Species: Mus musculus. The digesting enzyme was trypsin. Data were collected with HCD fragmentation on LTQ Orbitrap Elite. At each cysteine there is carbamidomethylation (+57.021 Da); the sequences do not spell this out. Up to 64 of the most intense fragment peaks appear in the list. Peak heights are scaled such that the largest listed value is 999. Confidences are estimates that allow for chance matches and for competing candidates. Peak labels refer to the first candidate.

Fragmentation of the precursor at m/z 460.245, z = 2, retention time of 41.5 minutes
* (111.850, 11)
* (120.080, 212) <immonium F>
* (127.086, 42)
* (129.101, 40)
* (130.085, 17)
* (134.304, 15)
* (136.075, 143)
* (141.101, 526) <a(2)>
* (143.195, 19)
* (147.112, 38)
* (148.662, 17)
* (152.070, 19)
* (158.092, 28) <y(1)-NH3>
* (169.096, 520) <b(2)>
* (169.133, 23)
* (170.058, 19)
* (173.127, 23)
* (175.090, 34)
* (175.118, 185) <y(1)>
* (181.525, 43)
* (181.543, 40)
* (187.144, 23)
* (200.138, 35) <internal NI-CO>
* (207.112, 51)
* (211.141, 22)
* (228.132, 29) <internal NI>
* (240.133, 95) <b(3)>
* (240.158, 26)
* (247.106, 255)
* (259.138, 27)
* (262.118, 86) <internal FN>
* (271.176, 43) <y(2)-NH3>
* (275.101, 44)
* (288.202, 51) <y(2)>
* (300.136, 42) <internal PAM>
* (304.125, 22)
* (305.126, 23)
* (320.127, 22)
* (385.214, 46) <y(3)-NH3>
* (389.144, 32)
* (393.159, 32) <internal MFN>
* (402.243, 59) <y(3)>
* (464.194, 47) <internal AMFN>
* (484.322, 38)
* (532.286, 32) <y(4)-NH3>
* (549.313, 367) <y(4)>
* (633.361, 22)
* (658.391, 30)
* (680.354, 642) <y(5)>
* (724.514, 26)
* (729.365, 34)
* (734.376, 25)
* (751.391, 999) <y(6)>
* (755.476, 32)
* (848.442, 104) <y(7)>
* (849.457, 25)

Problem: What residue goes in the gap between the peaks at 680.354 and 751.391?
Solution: gap=71.037; residue=alanine (A); residue mass=71.037

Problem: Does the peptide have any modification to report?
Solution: No, none to report.

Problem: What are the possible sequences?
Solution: APAMFNIR
Assignment confidence: 99%

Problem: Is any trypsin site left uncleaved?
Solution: It has none.

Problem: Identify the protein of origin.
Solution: Small ribosomal subunit protein eS1 (Rps3a, P97351), residues 35 to 42 (shared; other genes: 1).

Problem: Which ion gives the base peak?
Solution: At m/z 751.391 the ion is y(6), which denotes the last 6 residues (AMFNIR), charge 1+.

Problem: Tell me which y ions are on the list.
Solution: y1, y2, y3, y4, y5, y6 and y7.